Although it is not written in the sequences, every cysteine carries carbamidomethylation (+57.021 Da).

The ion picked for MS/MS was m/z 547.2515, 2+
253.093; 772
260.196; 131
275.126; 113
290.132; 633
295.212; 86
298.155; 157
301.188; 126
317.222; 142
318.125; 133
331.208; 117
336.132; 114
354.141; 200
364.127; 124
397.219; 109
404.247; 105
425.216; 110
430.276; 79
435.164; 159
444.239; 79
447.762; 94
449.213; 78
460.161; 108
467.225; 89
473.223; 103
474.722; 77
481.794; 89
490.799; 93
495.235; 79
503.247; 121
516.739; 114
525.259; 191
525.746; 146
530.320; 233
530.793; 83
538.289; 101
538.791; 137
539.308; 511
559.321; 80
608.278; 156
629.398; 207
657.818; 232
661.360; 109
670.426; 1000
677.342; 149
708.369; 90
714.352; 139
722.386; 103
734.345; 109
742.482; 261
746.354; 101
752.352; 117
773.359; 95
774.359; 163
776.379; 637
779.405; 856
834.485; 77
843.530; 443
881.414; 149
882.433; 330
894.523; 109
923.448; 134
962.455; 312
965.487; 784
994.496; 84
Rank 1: MWDNTEIGK
Confidence: 0.60
Precursor neutral mass: 1092.488 Da
Interpreted peaks:
253.093; 772 "?"
260.196; 131 "?"
275.126; 113 "?"
290.132; 633 "a2"
295.212; 86 "?"
298.155; 157 "?"
301.188; 126 "?"
317.222; 142 "y3"
318.125; 133 "b2"
331.208; 117 "?"
336.132; 114 "?"
354.141; 200 "?"
364.127; 124 "?"
397.219; 109 "?"
404.247; 105 "?"
425.216; 110 "?"
430.276; 79 "?"
435.164; 159 "?"
444.239; 79 "?"
447.762; 94 "?"
449.213; 78 "?"
460.161; 108 "?"
467.225; 89 "?"
473.223; 103 "y8-NH3++"
474.722; 77 "?"
481.794; 89 "?"
490.799; 93 "?"
495.235; 79 "?"
503.247; 121 "?"
516.739; 114 "?"
525.259; 191 "?"
525.746; 146 "?"
530.320; 233 "?"
530.793; 83 "?"
538.289; 101 "?"
538.791; 137 "?"
539.308; 511 "?"
559.321; 80 "?"
608.278; 156 "?"
629.398; 207 "?"
657.818; 232 "?"
661.360; 109 "y6"
670.426; 1000 "?"
677.342; 149 "?"
708.369; 90 "?"
714.352; 139 "?"
722.386; 103 "?"
734.345; 109 "?"
742.482; 261 "?"
746.354; 101 "?"
752.352; 117 "?"
773.359; 95 "?"
774.359; 163 "?"
776.379; 637 "y7"
779.405; 856 "?"
834.485; 77 "?"
843.530; 443 "?"
881.414; 149 "?"
882.433; 330 "?"
894.523; 109 "?"
923.448; 134 "?"
962.455; 312 "y8"
965.487; 784 "?"
994.496; 84 "?"

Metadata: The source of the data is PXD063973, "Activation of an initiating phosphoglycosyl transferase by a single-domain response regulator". Organism(s): Myxococcus xanthus DK 1622. Experimental condition: strain: DK1622 background; material: cells. Enzyme used for proteolysis: trypsin. Instrument: Orbitrap Exploris 480, HCD.